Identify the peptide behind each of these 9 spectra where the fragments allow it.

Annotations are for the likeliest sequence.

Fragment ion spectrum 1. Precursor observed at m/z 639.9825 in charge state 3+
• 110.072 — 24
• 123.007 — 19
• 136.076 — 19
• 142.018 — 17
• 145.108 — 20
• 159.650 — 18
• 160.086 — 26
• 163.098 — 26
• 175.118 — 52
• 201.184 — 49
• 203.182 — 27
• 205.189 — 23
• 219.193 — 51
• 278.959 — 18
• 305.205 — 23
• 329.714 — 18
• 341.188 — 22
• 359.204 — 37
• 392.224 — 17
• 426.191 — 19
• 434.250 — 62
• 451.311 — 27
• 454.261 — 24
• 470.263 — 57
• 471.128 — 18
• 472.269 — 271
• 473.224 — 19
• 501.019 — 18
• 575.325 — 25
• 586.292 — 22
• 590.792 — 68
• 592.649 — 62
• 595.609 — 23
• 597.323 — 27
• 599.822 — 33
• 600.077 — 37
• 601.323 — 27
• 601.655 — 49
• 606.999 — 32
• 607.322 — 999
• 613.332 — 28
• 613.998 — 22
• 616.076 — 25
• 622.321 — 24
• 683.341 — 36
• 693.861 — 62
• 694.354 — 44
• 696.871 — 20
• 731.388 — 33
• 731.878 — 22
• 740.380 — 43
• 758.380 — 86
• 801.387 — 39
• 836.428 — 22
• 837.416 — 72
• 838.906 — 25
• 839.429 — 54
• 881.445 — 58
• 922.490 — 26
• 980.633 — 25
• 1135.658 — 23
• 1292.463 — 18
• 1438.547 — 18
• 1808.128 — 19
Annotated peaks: nothing assigned
Best match: no reliable match
Precursor neutral mass: 1916.926 Da

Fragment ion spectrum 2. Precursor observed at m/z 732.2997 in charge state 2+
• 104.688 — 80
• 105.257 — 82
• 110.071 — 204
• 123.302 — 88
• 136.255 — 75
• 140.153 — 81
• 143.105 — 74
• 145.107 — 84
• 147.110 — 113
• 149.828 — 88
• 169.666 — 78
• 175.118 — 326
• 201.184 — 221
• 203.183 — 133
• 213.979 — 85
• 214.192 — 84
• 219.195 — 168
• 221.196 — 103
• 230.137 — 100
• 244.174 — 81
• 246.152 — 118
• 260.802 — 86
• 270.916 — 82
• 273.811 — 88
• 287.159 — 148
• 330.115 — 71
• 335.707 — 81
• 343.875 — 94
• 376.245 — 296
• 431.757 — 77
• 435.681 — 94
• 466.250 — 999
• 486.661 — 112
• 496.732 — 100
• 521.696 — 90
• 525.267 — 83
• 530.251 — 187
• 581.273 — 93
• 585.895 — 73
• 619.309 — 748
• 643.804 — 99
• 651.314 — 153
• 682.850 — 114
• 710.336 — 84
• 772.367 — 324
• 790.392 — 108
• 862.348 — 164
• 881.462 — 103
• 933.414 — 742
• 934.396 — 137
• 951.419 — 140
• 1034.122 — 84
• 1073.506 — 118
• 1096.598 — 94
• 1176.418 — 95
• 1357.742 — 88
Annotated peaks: nothing assigned
Best match: none found
Precursor neutral mass: 1462.585 Da

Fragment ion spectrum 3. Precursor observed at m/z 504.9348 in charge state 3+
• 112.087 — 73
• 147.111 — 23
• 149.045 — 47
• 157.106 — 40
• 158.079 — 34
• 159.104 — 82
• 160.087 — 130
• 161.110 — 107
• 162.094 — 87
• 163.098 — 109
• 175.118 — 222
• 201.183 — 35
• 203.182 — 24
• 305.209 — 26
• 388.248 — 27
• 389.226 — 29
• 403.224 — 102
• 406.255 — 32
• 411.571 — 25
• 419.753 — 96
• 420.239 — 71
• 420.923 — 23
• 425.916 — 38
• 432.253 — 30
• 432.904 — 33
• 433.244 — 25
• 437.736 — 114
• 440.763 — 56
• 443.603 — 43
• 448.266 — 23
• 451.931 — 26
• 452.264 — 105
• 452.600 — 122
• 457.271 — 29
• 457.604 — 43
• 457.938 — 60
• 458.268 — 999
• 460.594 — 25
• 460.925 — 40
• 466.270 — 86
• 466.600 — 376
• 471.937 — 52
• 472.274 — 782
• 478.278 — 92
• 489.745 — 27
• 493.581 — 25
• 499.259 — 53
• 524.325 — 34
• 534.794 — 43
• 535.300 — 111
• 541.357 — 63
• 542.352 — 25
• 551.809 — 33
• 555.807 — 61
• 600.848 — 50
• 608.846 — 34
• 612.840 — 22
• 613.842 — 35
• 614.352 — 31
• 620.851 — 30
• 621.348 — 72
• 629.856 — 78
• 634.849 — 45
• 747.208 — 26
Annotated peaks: 175.118 y1 +R | 541.357 y4 +PLR | 489.745 y7 2+ +NRS[Phospho] | 406.255 b1 +[iTRAQ8plex]-T | 535.300 b2 +E | 403.224 b4 2+ +NR | 157.106 y1-H2O | 524.325 y4-NH3 | 440.763 y7-H3PO4 2+ | 437.736 b5-H3PO4 2+ | 620.851 b8-H3PO4 2+ | 621.348 a3 | 472.274 precursor-H3PO4 3+ | 499.259 precursor-NH3 3+ | 112.087 immonium R-NH3 | 305.209 whole tag
Best match: [iTRAQ8plex]-TENRS[Phospho]PLRR (confidence 60%); alternatively anything else (confidence 40%)
Precursor neutral mass: 1511.783 Da

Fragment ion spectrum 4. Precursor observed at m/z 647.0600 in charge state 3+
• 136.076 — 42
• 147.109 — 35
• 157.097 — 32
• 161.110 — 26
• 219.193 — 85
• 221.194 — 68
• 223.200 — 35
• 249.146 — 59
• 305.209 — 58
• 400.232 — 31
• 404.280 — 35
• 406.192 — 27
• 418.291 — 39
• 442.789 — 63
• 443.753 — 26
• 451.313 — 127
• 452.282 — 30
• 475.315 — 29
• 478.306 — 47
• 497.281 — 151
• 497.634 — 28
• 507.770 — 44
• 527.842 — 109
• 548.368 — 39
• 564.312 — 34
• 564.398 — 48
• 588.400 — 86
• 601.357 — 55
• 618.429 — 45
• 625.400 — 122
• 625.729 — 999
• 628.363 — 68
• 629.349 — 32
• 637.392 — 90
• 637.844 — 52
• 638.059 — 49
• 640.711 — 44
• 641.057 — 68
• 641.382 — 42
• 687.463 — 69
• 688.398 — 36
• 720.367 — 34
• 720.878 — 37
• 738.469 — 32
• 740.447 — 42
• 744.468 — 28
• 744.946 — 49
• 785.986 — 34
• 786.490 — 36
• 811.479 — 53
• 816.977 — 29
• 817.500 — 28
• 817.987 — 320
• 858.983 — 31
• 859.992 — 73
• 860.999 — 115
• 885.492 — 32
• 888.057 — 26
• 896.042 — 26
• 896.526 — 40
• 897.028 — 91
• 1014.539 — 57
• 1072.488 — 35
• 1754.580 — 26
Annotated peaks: 451.313 y1 +K[iTRAQ8plex] | 564.398 y2 +L | 738.469 y4 +SS | 885.492 y5 +M[Oxidation] | 744.468 y8 2+ +K[iTRAQ8plex]AV | 452.282 b1 +[iTRAQ8plex]-F | 442.789 b2 2+ +K[iTRAQ8plex] | 478.306 b3 2+ +A | 527.842 b4 2+ +V | 601.357 b5 2+ +M[Oxidation] | 688.398 b7 2+ +SS | 744.946 b8 2+ +L | 625.729 precursor-CH4SO 3+ | 641.057 precursor-H2O 3+ | 641.382 precursor-NH3 3+ | 305.209 whole tag
Best match: [iTRAQ8plex]-FK[iTRAQ8plex]AVM[Oxidation]SSLK[iTRAQ8plex] (confidence 75%); alternatively anything else (confidence 25%)
Precursor neutral mass: 1938.158 Da

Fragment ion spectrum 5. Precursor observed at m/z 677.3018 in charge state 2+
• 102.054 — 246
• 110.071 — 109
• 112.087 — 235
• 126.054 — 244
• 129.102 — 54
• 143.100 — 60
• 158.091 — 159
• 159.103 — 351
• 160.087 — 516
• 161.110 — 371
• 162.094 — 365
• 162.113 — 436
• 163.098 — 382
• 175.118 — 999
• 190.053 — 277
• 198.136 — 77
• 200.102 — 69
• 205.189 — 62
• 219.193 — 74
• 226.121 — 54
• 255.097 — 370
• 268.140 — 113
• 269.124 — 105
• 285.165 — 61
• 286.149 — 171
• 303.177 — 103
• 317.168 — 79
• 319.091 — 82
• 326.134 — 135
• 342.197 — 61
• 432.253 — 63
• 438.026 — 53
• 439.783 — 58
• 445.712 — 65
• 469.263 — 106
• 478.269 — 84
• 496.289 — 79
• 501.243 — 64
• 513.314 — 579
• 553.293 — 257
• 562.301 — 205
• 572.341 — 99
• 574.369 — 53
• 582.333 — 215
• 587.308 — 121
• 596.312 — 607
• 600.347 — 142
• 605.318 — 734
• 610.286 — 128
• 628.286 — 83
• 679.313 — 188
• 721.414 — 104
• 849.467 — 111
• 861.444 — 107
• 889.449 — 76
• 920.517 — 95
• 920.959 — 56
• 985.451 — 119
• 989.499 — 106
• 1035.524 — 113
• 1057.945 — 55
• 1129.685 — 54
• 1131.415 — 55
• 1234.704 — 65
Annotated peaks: 175.118 y1 +R | 303.177 y2 +Q | 513.314 y4 +PL | 1035.524 y8 | 190.053 b1 +[Acetyl]-M[Oxidation] | 319.091 b2 +E | 158.091 y1-NH3 | 285.165 y2-H2O | 286.149 y2-NH3 | 496.289 y4-NH3 | 582.333 y5-H3PO4 | 469.263 y8-H3PO4 2+ | 255.097 b2-CH4SO | 326.134 b3-CH4SO | 102.054 immonium E | 112.087 immonium R-NH3
Best match: [Acetyl]-M[Oxidation]EAQRS[Phospho]PLQR (confidence 85%); alternatively anything else (confidence 15%)
Chemical formula: C51H89N18O21PS | Matched intensity: 34% | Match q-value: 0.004 | Source protein: Uncharacterized protein (PHATRDRAFT_48171, B7G682) | Residues: 1-10 | Precursor neutral mass: 1352.589 Da | Order not fixed by the main ion series: A3-S6, P7-L8

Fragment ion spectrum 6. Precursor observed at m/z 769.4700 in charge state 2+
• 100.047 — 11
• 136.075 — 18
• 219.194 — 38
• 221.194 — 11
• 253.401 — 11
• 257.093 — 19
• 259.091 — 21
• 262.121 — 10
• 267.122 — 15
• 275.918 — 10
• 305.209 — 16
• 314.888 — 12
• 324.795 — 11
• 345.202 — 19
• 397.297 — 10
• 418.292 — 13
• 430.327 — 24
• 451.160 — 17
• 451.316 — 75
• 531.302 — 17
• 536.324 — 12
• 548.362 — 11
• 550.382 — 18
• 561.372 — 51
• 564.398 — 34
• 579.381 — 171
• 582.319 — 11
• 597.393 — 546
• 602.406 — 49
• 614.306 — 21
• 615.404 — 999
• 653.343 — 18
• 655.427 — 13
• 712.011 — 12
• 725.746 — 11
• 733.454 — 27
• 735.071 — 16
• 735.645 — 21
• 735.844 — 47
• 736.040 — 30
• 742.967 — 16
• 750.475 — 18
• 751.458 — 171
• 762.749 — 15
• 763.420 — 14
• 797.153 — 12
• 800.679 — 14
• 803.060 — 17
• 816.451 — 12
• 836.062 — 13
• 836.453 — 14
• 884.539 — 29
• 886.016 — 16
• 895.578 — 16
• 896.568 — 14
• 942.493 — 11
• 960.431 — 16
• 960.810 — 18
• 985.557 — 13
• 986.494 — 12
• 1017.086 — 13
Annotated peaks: nothing assigned
Best match: not identified
Precursor neutral mass: 1536.925 Da

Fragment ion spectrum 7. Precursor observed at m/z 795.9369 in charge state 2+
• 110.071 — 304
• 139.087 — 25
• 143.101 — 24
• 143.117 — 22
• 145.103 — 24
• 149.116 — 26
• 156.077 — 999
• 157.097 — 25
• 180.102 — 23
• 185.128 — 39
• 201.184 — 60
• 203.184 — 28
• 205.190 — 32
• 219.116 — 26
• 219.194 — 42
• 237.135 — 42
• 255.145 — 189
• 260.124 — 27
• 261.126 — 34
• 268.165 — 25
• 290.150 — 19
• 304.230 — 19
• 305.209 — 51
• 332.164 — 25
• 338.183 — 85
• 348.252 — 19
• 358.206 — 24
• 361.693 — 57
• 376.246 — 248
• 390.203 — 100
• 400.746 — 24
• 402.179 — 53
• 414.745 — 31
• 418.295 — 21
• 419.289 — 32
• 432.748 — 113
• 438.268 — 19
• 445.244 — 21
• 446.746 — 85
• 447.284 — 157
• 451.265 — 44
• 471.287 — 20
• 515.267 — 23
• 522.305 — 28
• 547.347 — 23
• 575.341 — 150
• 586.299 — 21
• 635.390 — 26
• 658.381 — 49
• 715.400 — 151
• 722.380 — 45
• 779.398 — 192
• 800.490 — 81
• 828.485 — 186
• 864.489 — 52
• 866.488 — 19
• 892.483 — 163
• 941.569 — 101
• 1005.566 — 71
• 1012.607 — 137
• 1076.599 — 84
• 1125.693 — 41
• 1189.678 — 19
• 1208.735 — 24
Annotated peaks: 156.077 y1 +H | 255.145 y2 +V | 402.179 y3 +M[Oxidation] | 515.267 y4 +L | 376.246 b1 +[iTRAQ8plex]-A | 1076.599 b4 +TS[Phospho]K[iTRAQ8plex] | 1189.678 b5 +L | 237.135 y2-H2O | 338.183 y3-CH4SO | 451.265 y4-CH4SO | 348.252 a1 | 110.071 immonium H
Best match: [iTRAQ8plex]-ATS[Phospho]K[iTRAQ8plex]LM[Oxidation]VH (confidence 20%); alternatively [iTRAQ8plex]-AT[Phospho]SK[iTRAQ8plex]LM[Oxidation]VH (confidence 10%); alternatively anything else (confidence 70%)
Precursor neutral mass: 1589.859 Da

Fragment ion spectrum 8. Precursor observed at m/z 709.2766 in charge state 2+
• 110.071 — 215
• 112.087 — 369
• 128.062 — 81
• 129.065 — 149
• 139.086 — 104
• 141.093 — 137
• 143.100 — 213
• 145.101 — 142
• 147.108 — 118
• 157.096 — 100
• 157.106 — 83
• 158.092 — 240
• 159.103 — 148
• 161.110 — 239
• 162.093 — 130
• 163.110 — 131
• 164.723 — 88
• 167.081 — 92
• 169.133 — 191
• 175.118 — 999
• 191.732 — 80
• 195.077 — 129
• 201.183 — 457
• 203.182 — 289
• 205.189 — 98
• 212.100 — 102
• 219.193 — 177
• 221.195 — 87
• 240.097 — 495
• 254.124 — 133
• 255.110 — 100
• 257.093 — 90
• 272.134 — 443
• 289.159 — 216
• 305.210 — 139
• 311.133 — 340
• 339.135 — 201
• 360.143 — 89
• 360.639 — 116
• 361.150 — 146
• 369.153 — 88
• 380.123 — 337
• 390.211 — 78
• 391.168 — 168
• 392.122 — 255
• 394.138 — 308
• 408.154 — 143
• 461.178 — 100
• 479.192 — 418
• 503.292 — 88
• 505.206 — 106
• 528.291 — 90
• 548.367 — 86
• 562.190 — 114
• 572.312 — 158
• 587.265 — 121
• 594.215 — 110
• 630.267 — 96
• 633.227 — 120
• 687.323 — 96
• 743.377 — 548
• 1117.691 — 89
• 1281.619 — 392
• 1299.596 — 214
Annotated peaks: nothing assigned
Best match: no reliable match
Precursor neutral mass: 1416.539 Da

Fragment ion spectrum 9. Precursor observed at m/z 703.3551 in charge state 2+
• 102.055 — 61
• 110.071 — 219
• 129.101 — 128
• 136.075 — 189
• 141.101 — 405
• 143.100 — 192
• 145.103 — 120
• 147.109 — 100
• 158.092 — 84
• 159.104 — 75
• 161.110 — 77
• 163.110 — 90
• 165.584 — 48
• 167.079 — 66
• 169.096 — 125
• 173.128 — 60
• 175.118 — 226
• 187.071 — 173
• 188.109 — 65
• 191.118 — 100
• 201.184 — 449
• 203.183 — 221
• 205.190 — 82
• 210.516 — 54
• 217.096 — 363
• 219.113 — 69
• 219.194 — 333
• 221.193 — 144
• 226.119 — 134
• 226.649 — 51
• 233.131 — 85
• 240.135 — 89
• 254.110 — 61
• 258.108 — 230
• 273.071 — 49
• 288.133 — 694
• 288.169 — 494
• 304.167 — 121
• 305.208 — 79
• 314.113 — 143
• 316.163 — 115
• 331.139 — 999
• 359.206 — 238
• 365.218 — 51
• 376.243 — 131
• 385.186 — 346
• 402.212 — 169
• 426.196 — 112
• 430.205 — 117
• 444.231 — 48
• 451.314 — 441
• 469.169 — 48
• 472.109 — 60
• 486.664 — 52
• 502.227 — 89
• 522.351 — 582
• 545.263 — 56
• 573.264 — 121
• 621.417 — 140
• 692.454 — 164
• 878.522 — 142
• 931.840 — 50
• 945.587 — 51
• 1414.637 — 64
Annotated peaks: nothing assigned
Best match: unidentified
Precursor neutral mass: 1404.696 Da

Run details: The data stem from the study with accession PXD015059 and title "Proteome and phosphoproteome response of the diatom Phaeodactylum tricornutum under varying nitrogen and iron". The sample was prepared from Phaeodactylum tricornutum. Trypsin digestion, iTRAQ 8-plex labelling, fractionation, IMAC phosphopeptide enrichment for phospho runs, LC-MS/MS on LTQ Orbitrap Velos or Velos Pro. The enzyme used for digestion was trypsin. Instrument: LTQ Orbitrap Velos.